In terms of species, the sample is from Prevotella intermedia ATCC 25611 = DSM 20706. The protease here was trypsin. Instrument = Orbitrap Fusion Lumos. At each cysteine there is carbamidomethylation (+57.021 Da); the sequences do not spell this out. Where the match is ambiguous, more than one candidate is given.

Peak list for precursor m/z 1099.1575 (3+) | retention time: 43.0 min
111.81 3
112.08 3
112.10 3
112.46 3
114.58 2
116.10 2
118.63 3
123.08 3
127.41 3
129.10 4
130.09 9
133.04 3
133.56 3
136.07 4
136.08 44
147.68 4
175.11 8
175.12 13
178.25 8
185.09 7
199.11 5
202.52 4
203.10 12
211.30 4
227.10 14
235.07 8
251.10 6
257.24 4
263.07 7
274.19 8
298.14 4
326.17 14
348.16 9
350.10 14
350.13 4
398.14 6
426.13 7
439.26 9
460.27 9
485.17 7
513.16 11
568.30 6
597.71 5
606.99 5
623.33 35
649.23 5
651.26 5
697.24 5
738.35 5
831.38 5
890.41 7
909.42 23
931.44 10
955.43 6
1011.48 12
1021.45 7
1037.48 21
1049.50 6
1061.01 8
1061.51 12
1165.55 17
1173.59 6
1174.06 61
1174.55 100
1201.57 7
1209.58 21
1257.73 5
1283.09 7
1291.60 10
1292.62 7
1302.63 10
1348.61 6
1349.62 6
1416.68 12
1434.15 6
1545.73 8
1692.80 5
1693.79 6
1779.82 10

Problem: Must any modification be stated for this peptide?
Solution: Yes, modified as follows: oxidation on M5.

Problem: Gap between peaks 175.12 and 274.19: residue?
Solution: Subtraction gives 99.07, which matches the residue mass of valine (V) (99.07).

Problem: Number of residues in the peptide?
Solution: Residue count: 27.

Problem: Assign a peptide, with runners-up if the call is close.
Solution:
#1 TTYSM(ox)DYAPEVLESFENKHQGNDYWVR (confidence 99%)

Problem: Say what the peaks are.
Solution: 136.08 [Y immonium] | 175.11 [a2] | 175.12 [y1] | 185.09 [b2-H2O] | 199.11 [internal PE-CO] | 203.10 [b2] | 227.10 [internal PE] | 235.07 [internal SM(ox)] | 251.10 [internal YS] | 263.07 [internal M(ox)D] | 274.19 [y2] | 298.14 [internal APE] | 326.17 [internal PEV] | 348.16 [b3-H2O] | 350.10 [internal SM(ox)D] | 398.14 [internal YSM(ox)] | 426.13 [internal M(ox)DY] | 439.26 [internal PEVL] | 460.27 [y3] | 513.16 [internal YSM(ox)D] | 568.30 [internal PEVLE] | 623.33 [y4] | 651.26 [b6-CH4SO] | 697.24 [b6-H2O] | 738.35 [y5] | 890.41 [y14++] | 909.42 [y7] | 1011.48 [y16++] | 1037.48 [y8] | 1061.01 [y17++] | 1061.51 [y17++ isotope] | 1165.55 [y19-NH3++] | 1174.06 [y19++] | 1174.55 [y9] | 1209.58 [y20++] | 1302.63 [y10] | 1348.61 [y22++] | 1416.68 [y11] | 1545.73 [y12] | 1692.80 [y13] | 1693.79 [y13 isotope] | 1779.82 [y14]